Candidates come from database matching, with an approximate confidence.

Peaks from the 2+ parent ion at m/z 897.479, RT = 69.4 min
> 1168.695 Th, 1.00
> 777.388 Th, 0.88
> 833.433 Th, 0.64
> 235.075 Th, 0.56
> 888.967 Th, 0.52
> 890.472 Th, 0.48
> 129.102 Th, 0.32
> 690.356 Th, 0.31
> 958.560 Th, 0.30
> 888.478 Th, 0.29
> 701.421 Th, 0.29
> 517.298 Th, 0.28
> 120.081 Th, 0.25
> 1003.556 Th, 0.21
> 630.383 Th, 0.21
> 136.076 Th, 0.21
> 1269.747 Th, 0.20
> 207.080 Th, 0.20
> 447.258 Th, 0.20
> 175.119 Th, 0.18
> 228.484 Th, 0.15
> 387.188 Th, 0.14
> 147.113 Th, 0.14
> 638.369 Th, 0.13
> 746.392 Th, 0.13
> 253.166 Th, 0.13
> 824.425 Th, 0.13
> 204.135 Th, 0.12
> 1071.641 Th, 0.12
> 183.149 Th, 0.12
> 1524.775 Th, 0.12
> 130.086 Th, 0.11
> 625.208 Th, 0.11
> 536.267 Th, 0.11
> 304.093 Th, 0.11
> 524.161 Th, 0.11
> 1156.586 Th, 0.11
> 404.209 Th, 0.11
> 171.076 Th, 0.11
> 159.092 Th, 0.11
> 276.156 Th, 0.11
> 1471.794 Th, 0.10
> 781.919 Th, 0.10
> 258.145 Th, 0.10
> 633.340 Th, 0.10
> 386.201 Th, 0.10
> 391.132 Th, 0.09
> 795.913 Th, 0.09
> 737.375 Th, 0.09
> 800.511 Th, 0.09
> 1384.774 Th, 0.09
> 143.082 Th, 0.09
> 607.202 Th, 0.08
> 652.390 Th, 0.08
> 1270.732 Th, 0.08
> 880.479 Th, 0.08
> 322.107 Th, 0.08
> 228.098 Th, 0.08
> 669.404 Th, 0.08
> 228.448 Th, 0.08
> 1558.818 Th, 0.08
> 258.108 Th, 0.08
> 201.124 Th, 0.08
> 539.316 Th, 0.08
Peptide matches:
* IRPRDLEEFFSTVGK, probability 90%
Modified residues: none | Molecular formula: C81H128N22O24 | Explained intensity: 22% | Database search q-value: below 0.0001 | Species: Homo sapiens | Observed mass: 1792.943 Da
Marked peaks: 120.081 imm(F), 129.102 y1-H2O+, 130.086 y1-NH3+, 147.113 y1+, 204.135 y2+, 253.166 b2-NH3+, 638.369 b5+, 737.375 b12-H2O++, 746.392 b12++, 795.913 b13++, 824.425 b14++, 888.478 parent-H2O++, 888.967 parent-NH3++, 1156.586 y10+, 1524.775 y13+

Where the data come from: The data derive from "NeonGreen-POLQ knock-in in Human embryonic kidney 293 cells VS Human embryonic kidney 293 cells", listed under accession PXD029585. The sample was sourced from Homo sapiens. Experimental condition: strain: HEK-293T; material: nuclear extract; extract: mNeonGreen-Trap immunoprecipitation. Peptides were generated by digestion with trypsin. Note that the data were acquired on Orbitrap Exploris 480 with HCD fragmentation.